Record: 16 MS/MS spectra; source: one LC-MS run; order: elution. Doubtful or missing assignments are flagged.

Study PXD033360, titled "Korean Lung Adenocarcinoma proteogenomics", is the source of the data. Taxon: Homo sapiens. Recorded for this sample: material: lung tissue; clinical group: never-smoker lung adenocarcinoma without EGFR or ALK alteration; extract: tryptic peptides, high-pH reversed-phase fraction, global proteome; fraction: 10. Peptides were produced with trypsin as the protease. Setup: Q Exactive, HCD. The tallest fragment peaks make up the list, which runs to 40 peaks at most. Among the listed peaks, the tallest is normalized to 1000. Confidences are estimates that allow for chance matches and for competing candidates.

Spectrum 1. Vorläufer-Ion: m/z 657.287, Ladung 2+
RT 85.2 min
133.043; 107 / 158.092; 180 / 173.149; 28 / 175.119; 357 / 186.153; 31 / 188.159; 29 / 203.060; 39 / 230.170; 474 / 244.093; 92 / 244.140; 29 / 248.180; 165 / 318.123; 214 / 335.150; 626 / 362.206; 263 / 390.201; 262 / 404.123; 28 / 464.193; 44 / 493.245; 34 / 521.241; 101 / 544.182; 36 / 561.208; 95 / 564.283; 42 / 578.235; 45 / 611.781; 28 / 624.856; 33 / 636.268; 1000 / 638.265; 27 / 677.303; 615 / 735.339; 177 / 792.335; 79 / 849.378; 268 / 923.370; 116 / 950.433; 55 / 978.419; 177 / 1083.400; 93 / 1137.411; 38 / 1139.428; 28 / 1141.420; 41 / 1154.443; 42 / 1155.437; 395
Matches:
* (tmt)-C(cam)MDVNEC(cam)R isolated at M+1 (prob. 0.99)
Mods: a TMT 6/10/11-plex tag on the N-terminus, carbamidomethylation on C1 and carbamidomethylation on C7 | Molecular formula: C47[13C]4H86N15[15N]O18S3 | Order not fixed by the main ion series: none
Peak labels: b3 = 636.27, y2 = 335.15, y5 = 677.30, intact tag = 230.17, y1 = 175.12, b5 = 849.38, a1 = 362.21, b1 = 390.20, y2-NH3 = 318.12, y1-NH3 = 158.09, b4 = 735.34, b6 = 978.42, y7 = 923.37, immonium C(cam) = 133.04, b2 = 521.24, y4-NH3 = 561.21, internal-NE = 244.09, y6 = 792.34, a6 = 950.43, y4 = 578.24, y3 = 464.19, a2 = 493.25, internal-NEC(cam) = 404.12

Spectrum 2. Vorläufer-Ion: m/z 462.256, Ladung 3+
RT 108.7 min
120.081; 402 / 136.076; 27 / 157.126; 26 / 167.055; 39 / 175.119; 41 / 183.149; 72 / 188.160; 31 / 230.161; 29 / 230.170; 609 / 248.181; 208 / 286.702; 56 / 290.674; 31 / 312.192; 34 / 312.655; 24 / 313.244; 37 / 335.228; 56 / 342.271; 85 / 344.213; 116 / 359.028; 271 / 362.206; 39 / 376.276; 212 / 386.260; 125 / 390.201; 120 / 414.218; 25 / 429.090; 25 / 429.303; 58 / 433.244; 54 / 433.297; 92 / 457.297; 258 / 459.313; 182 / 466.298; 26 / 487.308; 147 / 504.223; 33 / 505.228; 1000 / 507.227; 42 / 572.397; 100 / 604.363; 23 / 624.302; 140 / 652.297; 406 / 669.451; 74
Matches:
* (tmt)-C(cam)DISVM(ox)GK(tmt) isolated at M+1 (prob. 0.90)
Mods: a TMT 6/10/11-plex tag on the N-terminus, carbamidomethylation on C1, oxidation on M6 and a TMT 6/10/11-plex tag on K8 | Molecular formula: C52[13C]8H104N12[15N]2O18S2 | Order not fixed by the main ion series: I3-V5
Peak labels: b2 = 505.23, intact tag = 230.17, y1 = 376.28, b1 = 390.20, y2 = 433.30, a1 = 362.21, y3++ = 290.67

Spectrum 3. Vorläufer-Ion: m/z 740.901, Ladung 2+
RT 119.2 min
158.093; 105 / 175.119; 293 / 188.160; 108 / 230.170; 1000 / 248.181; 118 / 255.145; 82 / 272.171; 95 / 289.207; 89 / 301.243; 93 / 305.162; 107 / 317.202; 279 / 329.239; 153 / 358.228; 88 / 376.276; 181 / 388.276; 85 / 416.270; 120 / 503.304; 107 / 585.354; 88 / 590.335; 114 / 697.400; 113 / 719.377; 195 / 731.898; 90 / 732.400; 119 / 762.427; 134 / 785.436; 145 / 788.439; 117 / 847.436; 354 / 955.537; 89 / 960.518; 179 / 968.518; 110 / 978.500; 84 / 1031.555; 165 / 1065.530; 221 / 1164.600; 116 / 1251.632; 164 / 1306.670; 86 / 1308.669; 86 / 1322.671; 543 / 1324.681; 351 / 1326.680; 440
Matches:
* (tmt)-SVSSEQLAQFR (prob. 0.99)
Mods: a TMT 6/10/11-plex tag on the N-terminus | Molecular formula: C61[13C]4H106N17[15N]O21 | Order not fixed by the main ion series: Q9-F10
Peak labels: intact tag = 230.17, b6 = 847.44, y1 = 175.12, b1 = 317.20, y9 = 1065.53, b5 = 719.38, b7 = 960.52, b8 = 1031.56, y6 = 762.43, b2 = 416.27, precursor-H2O++ isotope = 732.40, y10 = 1164.60, b4 = 590.34, y2-NH3 = 305.16, b3 = 503.30, y1-NH3 = 158.09, precursor-H2O++ = 731.90, a1 = 289.21, a2 = 388.28, y8 = 978.50

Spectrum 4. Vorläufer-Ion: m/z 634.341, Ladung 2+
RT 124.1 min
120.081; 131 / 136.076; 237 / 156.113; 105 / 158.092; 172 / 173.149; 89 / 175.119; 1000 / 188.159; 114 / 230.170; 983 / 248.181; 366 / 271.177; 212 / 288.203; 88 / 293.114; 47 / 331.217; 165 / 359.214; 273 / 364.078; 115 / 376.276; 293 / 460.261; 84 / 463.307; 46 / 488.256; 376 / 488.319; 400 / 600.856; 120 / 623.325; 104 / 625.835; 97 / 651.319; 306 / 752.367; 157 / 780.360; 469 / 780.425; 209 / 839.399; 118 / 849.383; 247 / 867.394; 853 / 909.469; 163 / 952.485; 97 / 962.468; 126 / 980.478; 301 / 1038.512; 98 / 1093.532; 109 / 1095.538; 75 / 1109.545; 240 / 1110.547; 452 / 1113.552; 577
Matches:
* (tmt)-EEYQ(deam)SLIR (prob. 0.99)
Mods: a TMT 6/10/11-plex tag on the N-terminus and deamidation on Q4 | Molecular formula: C53[13C]4H91N12[15N]O19 | Order not fixed by the main ion series: none
Peak labels: y1 = 175.12, intact tag = 230.17, b5 = 867.39, b4 = 780.36, y4 = 488.32, b2 = 488.26, b3 = 651.32, b6 = 980.48, b1 = 359.21, b5-H2O = 849.38, immonium Y = 136.08, y2-NH3 = 271.18, y6 = 780.43, y1-NH3 = 158.09, a1 = 331.22, y7 = 909.47, a4 = 752.37, b6-H2O = 962.47, a5 = 839.40, a3 = 623.33, a6 = 952.49, y2 = 288.20, a2 = 460.26, internal-EY = 293.11

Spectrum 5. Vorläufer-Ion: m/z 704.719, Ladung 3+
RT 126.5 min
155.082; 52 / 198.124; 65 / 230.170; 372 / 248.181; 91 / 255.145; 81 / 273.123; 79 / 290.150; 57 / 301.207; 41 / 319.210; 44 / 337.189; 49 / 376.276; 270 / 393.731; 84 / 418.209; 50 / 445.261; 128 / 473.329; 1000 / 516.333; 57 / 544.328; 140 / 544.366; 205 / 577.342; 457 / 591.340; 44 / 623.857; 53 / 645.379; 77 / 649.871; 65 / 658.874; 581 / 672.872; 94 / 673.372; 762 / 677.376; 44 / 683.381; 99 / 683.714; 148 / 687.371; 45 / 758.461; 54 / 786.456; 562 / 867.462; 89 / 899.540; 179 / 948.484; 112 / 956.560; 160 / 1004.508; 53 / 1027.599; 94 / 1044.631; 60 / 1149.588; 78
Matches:
* (tmt)-AGSVELLGAM(ox)AYC(cam)APK(tmt) (prob. 0.90)
Mods: a TMT 6/10/11-plex tag on the N-terminus, oxidation on M10, carbamidomethylation on C13 and a TMT 6/10/11-plex tag on K16 | Molecular formula: C87[13C]8H156N20[15N]2O27S2 | Order not fixed by the main ion series: G2-S3, M10-A11, Y12-C13
Peak labels: y2 = 473.33, b5 = 673.37, b6 = 786.46, intact tag = 230.17, y1 = 376.28, y3 = 544.37, b7 = 899.54, b8 = 956.56, precursor-CH4SO+++ isotope = 683.71, b4 = 544.33, b3 = 445.26, precursor-CH4SO+++ = 683.38, b9 = 1027.60, y5 = 867.46, y9-CH4SO = 1149.59, a5 = 645.38, a4 = 516.33, a6 = 758.46, y4-NH3 = 687.37, b1 = 301.21

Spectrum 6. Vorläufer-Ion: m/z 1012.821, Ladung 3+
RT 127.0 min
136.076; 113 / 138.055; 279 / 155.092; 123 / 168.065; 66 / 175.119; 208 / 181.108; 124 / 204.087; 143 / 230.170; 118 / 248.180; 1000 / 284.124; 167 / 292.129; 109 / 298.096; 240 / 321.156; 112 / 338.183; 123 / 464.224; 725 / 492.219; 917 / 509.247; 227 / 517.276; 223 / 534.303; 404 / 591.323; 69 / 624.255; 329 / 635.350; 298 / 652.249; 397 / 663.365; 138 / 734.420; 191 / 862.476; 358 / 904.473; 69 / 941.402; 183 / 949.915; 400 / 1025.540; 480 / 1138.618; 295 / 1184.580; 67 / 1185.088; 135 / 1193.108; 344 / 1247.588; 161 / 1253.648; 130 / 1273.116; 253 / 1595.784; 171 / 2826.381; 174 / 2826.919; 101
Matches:
* (tmt)-QATAHC(cam)PN(-nh3)SYVNNNDIYQVTPVYR (prob. 0.20)
* (tmt)-Q(-nh3)ATAHC(cam)PNSYVNNNDIYQVTPVYR (prob. 0.15)
Peak labels, taking the likeliest candidate: y8 = 1025.54, y4 = 534.30, b15++ = 949.92, y7 = 862.48, y5 = 635.35, y9 = 1138.62, y4-NH3 = 517.28, y1 = 175.12, y6 = 734.42, b15-NH3++ = 941.40, y13 = 1595.78, y10 = 1253.65, y2 = 338.18, intact tag = 230.17, immonium Y = 136.08, y2-NH3 = 321.16

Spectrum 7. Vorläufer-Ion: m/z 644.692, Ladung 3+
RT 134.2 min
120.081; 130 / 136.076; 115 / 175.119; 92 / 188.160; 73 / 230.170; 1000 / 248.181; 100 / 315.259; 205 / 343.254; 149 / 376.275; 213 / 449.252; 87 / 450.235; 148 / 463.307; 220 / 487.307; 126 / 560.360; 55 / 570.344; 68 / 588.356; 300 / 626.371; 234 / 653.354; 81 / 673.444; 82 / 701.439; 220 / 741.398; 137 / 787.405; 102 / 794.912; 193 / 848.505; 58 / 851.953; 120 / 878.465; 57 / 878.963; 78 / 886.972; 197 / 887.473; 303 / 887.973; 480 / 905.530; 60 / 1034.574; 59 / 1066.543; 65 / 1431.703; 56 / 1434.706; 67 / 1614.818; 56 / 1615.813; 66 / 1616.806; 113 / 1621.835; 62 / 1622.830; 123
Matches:
* (tmt)-IGSTIFGERDYSK(tmt) isolated at M+1 (prob. 0.99)
Mods: a TMT 6/10/11-plex tag on the N-terminus and a TMT 6/10/11-plex tag on K13 | Molecular formula: C81[13C]8H141N19[15N]2O26 | Order not fixed by the main ion series: G2-S3
Peak labels: intact tag = 230.17, b4 = 588.36, y3 = 626.37, y2 = 463.31, b5 = 701.44, y1 = 376.28, a1 = 315.26, y12++ = 794.91, b1 = 343.25, y4 = 741.40, immonium F = 120.08, b3 = 487.31, immonium Y = 136.08, y5++ = 449.25, a5 = 673.44, b10++ = 653.35, b4-H2O = 570.34, y7-NH3 = 1066.54, b7 = 905.53, b8 = 1034.57, b6 = 848.51, a4 = 560.36

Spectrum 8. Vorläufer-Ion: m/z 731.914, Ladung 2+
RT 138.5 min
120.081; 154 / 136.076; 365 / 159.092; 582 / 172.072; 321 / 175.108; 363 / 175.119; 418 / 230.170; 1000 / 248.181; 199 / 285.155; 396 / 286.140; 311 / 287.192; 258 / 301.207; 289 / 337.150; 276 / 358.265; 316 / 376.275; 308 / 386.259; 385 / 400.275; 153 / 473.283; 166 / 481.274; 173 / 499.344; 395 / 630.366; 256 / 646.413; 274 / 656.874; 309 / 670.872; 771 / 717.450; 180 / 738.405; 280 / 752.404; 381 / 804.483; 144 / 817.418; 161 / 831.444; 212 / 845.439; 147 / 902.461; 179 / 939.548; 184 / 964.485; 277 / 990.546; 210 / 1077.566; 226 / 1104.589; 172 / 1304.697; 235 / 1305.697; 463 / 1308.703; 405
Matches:
* (tmt)-GVLFASGQ(deam)NLAR (prob. 0.98)
Mods: a TMT 6/10/11-plex tag on the N-terminus and deamidation on Q8 | Molecular formula: C62[13C]4H108N17[15N]O19 | Order not fixed by the main ion series: G7-Q8, L10-A11
Peak labels: intact tag = 230.17, y1 = 175.12, b3 = 499.34, b2 = 386.26, a2 = 358.27, y9 = 964.49, b4 = 646.41, b1 = 287.19, y10 = 1077.57, b8 = 990.55, b5 = 717.45, b9 = 1104.59, y4 = 473.28, y8 = 817.42, immonium F = 120.08, b6 = 804.48

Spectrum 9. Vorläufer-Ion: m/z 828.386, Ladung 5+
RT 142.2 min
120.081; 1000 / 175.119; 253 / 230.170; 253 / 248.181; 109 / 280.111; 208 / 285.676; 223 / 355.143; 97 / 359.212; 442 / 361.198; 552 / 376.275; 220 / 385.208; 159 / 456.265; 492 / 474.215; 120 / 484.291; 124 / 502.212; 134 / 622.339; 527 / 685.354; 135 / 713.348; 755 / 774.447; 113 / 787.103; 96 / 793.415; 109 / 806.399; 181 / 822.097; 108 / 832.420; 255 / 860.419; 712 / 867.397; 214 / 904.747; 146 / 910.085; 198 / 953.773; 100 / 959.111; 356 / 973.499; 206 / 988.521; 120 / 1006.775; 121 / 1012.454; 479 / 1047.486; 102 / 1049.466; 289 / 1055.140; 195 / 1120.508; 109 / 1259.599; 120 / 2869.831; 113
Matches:
* (tmt)-EPPC(cam)FLQC(cam)FQGGMVVHSGRREEEEENVQSEWR isolated at M+2 (prob. 0.85)
Mods: a TMT 6/10/11-plex tag on the N-terminus, carbamidomethylation on C4 and carbamidomethylation on C8 | Molecular formula: C173[13C]4H268N51[15N]O57S3 | Order not fixed by the main ion series: P3-C4, G11-E24, E25-E30
Peak labels: immonium F = 120.08, b4 = 713.35, b5 = 860.42, y2 = 361.20, b2 = 456.27, y25+++ = 1012.45, b1 = 359.21, y24+++ = 959.11, a5 = 832.42, y1 = 175.12, intact tag = 230.17, y22+++ = 867.40, b6 = 973.50, y23+++ = 910.09, y26+++ = 1055.14, a4 = 685.35, internal-PPC(cam)F = 502.21, y8 = 1047.49, internal-PPC(cam) = 355.14

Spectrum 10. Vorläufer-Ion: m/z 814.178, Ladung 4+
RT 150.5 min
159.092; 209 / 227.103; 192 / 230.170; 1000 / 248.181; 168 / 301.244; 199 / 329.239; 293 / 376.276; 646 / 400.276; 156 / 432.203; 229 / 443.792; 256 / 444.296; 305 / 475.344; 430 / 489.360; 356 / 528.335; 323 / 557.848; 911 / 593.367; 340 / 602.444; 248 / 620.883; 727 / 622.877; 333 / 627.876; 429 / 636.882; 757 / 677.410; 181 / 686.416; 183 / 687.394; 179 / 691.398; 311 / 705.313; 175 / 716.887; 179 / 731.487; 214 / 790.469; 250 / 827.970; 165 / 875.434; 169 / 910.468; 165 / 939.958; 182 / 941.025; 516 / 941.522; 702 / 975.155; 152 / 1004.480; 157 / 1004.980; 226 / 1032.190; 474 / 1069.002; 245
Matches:
* (tmt)-VAQYVVREEEMGEEEEVEREIIK(tmt) isolated at M+2 (prob. 0.99)
Mods: a TMT 6/10/11-plex tag on the N-terminus and a TMT 6/10/11-plex tag on K23 | Molecular formula: C135[13C]8H233N33[15N]2O48S | Order not fixed by the main ion series: V6-E10, M11-E13, V17-E18
Peak labels: intact tag = 230.17, y1 = 376.28, y2 = 489.36, y8++ = 622.88, b3 = 528.34, b4 = 691.40, y5++ = 444.30, b1 = 329.24, b5 = 790.47, y3 = 602.44, b16++ = 1069.00, b15++ isotope = 1004.98, y4 = 731.49, a1 = 301.24, b14++ = 939.96, b10++ = 716.89, y9++ = 687.39, b13++ = 875.43, y13++ = 910.47, b15++ = 1004.48, b2 = 400.28, y22+++ = 975.16

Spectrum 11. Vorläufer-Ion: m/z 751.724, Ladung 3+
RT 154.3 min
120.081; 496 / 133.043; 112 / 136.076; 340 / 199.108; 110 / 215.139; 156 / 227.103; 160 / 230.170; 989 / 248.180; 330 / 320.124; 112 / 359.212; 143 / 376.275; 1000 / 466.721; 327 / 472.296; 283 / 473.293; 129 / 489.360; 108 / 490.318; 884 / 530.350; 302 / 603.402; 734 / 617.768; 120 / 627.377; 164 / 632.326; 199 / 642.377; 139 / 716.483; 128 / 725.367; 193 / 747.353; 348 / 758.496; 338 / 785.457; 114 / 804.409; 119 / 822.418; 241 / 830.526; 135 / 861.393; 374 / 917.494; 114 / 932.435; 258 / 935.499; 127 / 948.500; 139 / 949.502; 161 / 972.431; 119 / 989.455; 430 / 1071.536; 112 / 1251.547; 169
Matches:
* (tmt)-Q(deam)LC(cam)DNAGFDATNILNK(tmt) (prob. 0.99)
Mods: a TMT 6/10/11-plex tag on the N-terminus, deamidation on Q1, carbamidomethylation on C3 and a TMT 6/10/11-plex tag on K16 | Molecular formula: C91[13C]8H159N23[15N]2O32S | Order not fixed by the main ion series: F8-D9, A10-T11
Peak labels: y1 = 376.28, intact tag = 230.17, y2 = 490.32, y3 = 603.40, immonium F = 120.08, b7 = 989.46, b5 = 861.39, b4 = 747.35, b2 = 472.30, b6 = 932.44, b3 = 632.33, b9 = 1251.55, b1 = 359.21, y5 = 830.53, y2-NH3 = 473.29, y4 = 716.48, b7-NH3 = 972.43, immonium C(cam) = 133.04, internal-GFD = 320.12

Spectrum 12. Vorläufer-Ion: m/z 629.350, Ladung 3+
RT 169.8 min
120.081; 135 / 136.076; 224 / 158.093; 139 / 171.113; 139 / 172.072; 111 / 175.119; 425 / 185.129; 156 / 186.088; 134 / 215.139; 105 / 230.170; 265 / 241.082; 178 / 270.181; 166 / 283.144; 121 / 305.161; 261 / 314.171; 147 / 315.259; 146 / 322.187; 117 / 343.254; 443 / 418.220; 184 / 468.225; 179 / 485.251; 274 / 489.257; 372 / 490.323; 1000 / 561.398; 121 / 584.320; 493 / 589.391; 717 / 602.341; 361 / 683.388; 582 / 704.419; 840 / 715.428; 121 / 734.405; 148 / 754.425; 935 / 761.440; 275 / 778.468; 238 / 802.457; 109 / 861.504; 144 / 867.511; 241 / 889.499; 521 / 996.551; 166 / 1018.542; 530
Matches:
* (tmt)-LFVDGQEIAVVYFR isolated at M+1 (prob. 0.99)
Mods: a TMT 6/10/11-plex tag on the N-terminus | Molecular formula: C87[13C]4H138N19[15N]O23 | Order not fixed by the main ion series: none
Peak labels: b2 = 490.32, y6 = 754.43, b4 = 704.42, b3 = 589.39, y5 = 683.39, b7 = 1018.54, b6 = 889.50, y4 = 584.32, b1 = 343.25, y1 = 175.12, b5 = 761.44, y3 = 485.25, intact tag = 230.17, y2-NH3 = 305.16, y7 = 867.51, immonium Y = 136.08, y3-NH3 = 468.23, y8 = 996.55, internal-AVV = 270.18, internal-IA = 185.13, internal-EIA = 314.17, a1 = 315.26, a6 = 861.50, y1-NH3 = 158.09, internal-AV = 171.11, immonium F = 120.08, internal-GQ = 186.09, a3 = 561.40, y2 = 322.19

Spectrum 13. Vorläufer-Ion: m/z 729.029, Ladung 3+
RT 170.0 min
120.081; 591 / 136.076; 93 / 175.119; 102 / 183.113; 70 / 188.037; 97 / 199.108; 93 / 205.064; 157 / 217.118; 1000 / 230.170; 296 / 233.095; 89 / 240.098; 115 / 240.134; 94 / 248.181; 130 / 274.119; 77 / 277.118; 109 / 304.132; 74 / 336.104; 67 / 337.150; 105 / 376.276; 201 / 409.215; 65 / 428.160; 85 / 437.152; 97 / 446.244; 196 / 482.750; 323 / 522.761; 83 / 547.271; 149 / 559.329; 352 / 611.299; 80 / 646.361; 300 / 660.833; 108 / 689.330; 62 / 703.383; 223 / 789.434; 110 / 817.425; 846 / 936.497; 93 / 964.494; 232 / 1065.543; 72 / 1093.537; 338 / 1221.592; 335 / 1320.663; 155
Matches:
* (tmt)-SELSGNFEQVIVGMM(ox)TPT (prob. 0.50)
* (tmt)-SELSGNFEQVIVGM(ox)MTPT (prob. 0.50)
Peak labels, taking the likeliest candidate: y2 = 217.12, b6 = 817.43, immonium F = 120.08, b3 = 559.33, b8 = 1093.54, b9 = 1221.59, b4 = 646.36, intact tag = 230.17, b7 = 964.49, b5 = 703.38, b2 = 446.24, b10 = 1320.66, a6 = 789.43, internal-FE = 277.12, internal-GMM(ox)T = 437.15, y2-H2O = 199.11, a7 = 936.50, a8 = 1065.54, internal-GMM(ox) = 336.10

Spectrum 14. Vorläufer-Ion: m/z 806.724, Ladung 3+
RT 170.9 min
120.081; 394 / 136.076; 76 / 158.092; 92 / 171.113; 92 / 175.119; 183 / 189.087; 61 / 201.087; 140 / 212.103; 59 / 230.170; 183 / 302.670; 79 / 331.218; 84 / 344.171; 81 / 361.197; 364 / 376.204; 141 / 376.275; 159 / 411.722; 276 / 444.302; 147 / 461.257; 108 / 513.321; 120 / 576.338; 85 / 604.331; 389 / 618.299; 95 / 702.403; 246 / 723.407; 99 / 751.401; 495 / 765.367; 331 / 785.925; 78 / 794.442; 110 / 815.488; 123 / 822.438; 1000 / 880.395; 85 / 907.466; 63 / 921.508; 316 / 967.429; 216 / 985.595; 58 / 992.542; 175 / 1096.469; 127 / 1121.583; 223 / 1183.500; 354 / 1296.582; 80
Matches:
* (tmt)-TLC(cam)FAVAEISESDFQEWR isolated at M+1 (prob. 0.99)
Mods: a TMT 6/10/11-plex tag on the N-terminus and carbamidomethylation on C3 | Molecular formula: C105[13C]4H162N25[15N]O34S | Order not fixed by the main ion series: Q15-E16
Peak labels: b5 = 822.44, b4 = 751.40, immonium F = 120.08, b3 = 604.33, y2 = 361.20, y9 = 1183.50, y5 = 765.37, b6 = 921.51, b8 = 1121.58, y7 = 967.43, y1 = 175.12, intact tag = 230.17, b7 = 992.54, b2 = 444.30, internal-AE = 201.09, y8 = 1096.47, a5 = 794.44, a4 = 723.41, y4 = 618.30, internal-AV = 171.11, y1-NH3 = 158.09, a3 = 576.34, y6 = 880.40, b1 = 331.22, y2-NH3 = 344.17, y10 = 1296.58

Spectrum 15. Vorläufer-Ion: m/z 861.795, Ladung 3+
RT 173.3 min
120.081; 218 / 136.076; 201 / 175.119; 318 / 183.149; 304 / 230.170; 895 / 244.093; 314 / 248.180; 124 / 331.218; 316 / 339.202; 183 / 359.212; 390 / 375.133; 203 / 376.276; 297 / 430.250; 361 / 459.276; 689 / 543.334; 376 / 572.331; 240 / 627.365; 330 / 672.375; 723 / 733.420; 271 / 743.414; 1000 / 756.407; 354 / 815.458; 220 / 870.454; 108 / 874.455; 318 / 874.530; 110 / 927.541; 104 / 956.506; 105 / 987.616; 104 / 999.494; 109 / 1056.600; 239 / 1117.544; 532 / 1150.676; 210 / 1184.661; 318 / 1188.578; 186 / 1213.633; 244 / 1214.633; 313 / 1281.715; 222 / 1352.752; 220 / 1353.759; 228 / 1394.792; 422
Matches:
* (tmt)-EALEAMQDLAMYINEVK(tmt)R isolated at M+1 (prob. 0.99)
Mods: a TMT 6/10/11-plex tag on the N-terminus and a TMT 6/10/11-plex tag on K17 | Molecular formula: C107[13C]8H190N26[15N]2O34S2 | Order not fixed by the main ion series: Q7-D8, N14-K17
Peak labels: b5 = 743.41, intact tag = 230.17, b4 = 672.38, b8 = 1117.54, b1 = 359.21, b3 = 543.33, b2 = 430.25, y1 = 175.12, b6 = 874.46, a1 = 331.22, internal-QD = 244.09, y10++ = 733.42, y9 isotope = 1353.76, y8 = 1281.72, y9 = 1352.75, y7 = 1150.68, internal-MQD = 375.13, immonium Y = 136.08, y5 = 874.53, y6 = 987.62

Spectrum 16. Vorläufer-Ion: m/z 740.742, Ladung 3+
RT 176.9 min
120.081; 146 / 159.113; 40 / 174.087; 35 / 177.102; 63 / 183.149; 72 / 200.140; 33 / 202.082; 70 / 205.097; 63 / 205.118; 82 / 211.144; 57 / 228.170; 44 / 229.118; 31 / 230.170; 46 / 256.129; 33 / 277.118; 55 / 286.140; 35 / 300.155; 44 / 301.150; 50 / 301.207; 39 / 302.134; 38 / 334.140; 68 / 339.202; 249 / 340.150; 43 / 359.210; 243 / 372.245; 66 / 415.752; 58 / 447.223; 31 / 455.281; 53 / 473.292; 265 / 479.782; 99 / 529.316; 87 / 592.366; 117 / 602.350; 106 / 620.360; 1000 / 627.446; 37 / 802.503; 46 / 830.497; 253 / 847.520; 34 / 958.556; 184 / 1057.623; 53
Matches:
* (tmt)-AATFPLQVLGFEIDAVNSV (prob. 0.90)
Mods: a TMT 6/10/11-plex tag on the N-terminus | Molecular formula: C100[13C]4H163N22[15N]O30 | Order not fixed by the main ion series: P5-L6, L9-N17, S18-V19
Peak labels: b4 = 620.36, b3 = 473.29, b6 = 830.50, internal-PLQ = 339.20, b7 = 958.56, immonium F = 120.08, a4 = 592.37, b4-H2O = 602.35, y2 = 205.12, internal-PL-CO = 183.15, internal-NS = 202.08, internal-GFE = 334.14, b2 = 372.25, internal-GF = 205.10, internal-GF-CO = 177.10, internal-PL = 211.14, internal-FE = 277.12, b3-H2O = 455.28, b8 = 1057.62, y3-H2O = 301.15, a6 = 802.50, intact tag = 230.17, internal-IDA = 300.16, b1 = 301.21, y3-NH3 = 302.13, internal-NS-CO = 174.09, internal-DAV = 286.14, internal-ID = 229.12, internal-LGFE = 447.22